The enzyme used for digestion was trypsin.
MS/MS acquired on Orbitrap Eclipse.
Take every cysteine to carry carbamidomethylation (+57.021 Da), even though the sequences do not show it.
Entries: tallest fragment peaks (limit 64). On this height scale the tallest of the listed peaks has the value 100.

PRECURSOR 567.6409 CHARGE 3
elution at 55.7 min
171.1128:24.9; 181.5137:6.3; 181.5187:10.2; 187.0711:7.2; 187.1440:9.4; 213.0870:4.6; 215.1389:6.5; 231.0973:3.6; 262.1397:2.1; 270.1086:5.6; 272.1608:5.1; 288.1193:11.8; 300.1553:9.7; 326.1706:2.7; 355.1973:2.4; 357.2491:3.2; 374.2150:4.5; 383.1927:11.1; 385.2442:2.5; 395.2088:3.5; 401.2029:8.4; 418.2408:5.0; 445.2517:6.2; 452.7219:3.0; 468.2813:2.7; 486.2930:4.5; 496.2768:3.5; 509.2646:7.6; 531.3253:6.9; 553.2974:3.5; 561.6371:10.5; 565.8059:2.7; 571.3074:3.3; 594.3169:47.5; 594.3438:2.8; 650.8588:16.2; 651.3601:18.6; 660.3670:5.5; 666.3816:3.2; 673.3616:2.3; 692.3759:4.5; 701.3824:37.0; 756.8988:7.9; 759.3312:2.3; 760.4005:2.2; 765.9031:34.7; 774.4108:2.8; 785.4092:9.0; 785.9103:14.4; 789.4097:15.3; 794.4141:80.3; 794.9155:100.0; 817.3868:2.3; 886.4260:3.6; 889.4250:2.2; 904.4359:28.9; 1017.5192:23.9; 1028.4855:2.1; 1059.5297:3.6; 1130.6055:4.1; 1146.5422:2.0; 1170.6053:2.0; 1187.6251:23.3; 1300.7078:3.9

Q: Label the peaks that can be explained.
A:
mz,ion
794.9155,y14^2 13C
794.4141,y14^2
594.3169,y10^2
701.3824,y12^2
765.9031,y13^2
904.4359,y7
171.1128,b2
1017.5192,y8
1187.6251,y10
651.3601,y11^2 13C
650.8588,y11^2
789.4097,y6
785.9103,y14-18^2 13C
288.1193,internal GET
383.1927,b4-18
561.6371,p-18^3
300.1553,b3
187.1440,internal TL-28
785.4092,y14-18^2
401.2029,b4
756.8988,y13-18^2
509.2646,y8^2
187.0711,internal GE
531.3253,y4
215.1389,internal TL
270.1086,internal GET-18
660.3670,y5
272.1608,a3
418.2408,y3
213.0870,internal ET-18
692.3759,y12-18^2
1130.6055,y9
1300.7078,y11
886.4260,y7-18
231.0973,internal ET
496.2768,b5-18
395.2088,y6^2
553.2974,b6-18
571.3074,b6
666.3816,b7-18
452.7219,y7^2
565.8059,y9^2
385.2442,internal TLGL
262.1397,y2

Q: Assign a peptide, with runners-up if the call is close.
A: LGETLGLLDEELRDK
Probability correct: 0.99
Alternatives: none in contention

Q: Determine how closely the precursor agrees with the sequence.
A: m/z calculated: 567.6404. Resulting error: +1.0 ppm.

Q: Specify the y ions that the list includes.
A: y2, y3, y4, y5, y6, y7, y8, y9, y10, y11, y12, y13 and y14.

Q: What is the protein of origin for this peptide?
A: Coiled-coil domain-containing protein 40 homolog (CCDC40, A8IQT2), residues 350 to 364; it is shared, with other genes numbering 2.